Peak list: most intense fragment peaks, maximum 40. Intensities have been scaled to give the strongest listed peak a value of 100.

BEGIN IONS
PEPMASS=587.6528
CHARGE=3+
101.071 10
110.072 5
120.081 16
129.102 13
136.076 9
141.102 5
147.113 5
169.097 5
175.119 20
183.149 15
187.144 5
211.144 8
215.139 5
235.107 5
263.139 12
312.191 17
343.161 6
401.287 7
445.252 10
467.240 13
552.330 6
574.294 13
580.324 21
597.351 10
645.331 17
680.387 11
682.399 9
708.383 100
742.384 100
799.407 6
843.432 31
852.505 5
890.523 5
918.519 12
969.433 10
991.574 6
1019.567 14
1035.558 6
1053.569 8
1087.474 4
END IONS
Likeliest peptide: RFYLQPLTPAEAAQR
Confidence in the match: almost certain, 99%
Close rivals: -
Modified residues: none
Elemental formula: C80H125N23O22
Bond coverage: 9 of 14
Observed mass: 1759.937 Da
Stretches of unproven order: R1-Y3, P6-L7, A12-Q14
Identified fragments: {"immonium Q": 101.071, "immonium F": 120.081, "immonium Y": 136.076, "int PA-CO": 141.102, "int PA": 169.097, "y1": 175.119, "int PL-CO": 183.149, "int LT-CO": 187.144, "int PL": 211.144, "int LT": 215.139, "int PLT": 312.191, "int AEAA": 343.161, "y4": 445.252, "b3": 467.240, "a4": 552.330, "y5": 574.294, "b4": 580.324, "y6": 645.331, "a5": 680.387, "b5": 708.383, "y7": 742.384, "y8": 843.432, "a7": 890.523, "b7": 918.519, "a8": 991.574, "b8": 1019.567, "y10-H2O": 1035.558, "y10": 1053.569}

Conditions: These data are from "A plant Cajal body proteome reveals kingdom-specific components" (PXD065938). The sample analysed here came from Nicotiana benthamiana. Sample details: material: leaf; extract: streptavidin-enriched biotinylated proteins; treatment: biotin labelling; method: Q Exactive HF, top7; pooled peak list. Digestion of the proteins employed trypsin. Peaks come from MaxQuant's processed lists, in which most multiply charged fragments are given as 1+.